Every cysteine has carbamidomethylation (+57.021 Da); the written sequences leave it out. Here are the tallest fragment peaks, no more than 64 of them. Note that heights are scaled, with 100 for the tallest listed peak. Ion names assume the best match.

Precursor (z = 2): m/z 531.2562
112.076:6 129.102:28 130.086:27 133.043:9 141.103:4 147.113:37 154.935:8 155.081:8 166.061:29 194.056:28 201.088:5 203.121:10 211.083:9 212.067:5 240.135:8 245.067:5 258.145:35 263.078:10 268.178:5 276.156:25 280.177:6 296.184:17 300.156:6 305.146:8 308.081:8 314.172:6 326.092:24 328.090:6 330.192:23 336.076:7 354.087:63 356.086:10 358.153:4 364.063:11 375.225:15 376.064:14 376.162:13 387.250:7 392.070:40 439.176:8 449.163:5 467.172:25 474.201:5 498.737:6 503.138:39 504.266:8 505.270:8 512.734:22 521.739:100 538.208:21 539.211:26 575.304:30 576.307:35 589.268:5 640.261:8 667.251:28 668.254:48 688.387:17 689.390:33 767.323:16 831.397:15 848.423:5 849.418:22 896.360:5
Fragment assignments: 589.268: y(6), 831.397: y(8), 203.121: a(2)
Likeliest peptide: MVLEQGDGGR (prob. 0.60)

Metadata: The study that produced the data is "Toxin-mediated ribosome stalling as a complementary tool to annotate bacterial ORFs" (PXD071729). Sample organism: Mycobacterium tuberculosis H37Rv. The enzyme used for digestion was trypsin. Data acquired on Orbitrap Eclipse.